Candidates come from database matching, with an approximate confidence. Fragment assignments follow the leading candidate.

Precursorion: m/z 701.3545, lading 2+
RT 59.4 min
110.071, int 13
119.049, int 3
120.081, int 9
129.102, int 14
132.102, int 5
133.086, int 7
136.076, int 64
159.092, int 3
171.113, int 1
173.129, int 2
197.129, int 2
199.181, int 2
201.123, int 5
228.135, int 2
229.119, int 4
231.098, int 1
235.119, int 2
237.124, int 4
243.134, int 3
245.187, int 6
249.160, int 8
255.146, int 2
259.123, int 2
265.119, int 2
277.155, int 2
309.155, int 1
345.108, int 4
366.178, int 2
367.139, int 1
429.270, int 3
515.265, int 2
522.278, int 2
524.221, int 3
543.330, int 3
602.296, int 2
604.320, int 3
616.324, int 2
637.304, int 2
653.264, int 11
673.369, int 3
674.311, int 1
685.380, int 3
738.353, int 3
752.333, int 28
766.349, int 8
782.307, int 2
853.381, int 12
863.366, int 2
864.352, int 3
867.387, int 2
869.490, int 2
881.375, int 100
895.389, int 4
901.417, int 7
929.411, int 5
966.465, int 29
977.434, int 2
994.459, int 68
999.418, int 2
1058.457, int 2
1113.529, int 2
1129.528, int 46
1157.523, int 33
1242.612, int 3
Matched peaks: imm H = 110.071, y1 = 132.102, imm Y = 136.076, a2 = 201.123, b2 = 229.119, int(EL) = 243.134, y2 = 245.187, int(LY-28) = 249.160, int(LY) = 277.155, b3 = 366.178, b4 = 522.278, int(HRDD) = 524.221, b5 = 637.304, b6 = 752.333, a7 = 853.381, b7-18 = 863.366, b7-17 = 864.352, b7 = 881.375, a8 = 966.465, b8-17 = 977.434, b8 = 994.459, a9 = 1129.528, b9 = 1157.523
Candidates: {"VEHRDDELYIL": "99%"}
Modified residues: none
Backbone bonds with an ion: 9 of 10
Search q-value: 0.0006
Source protein: Prolyl endopeptidase-like (PREPL, Q4J6C6)
Residues: 303-313
Taxon: Homo sapiens
Stretches of unproven order: V1-E2

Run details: The origin of the sample is Homo sapiens. The sample: material: lung tumor tissue; clinical group: non-small cell lung carcinoma; extract: MHC class I immunoprecipitation (W6/32), eluted peptides. No digest: the peptides were measured without adding a protease. Instrument | orbitrap.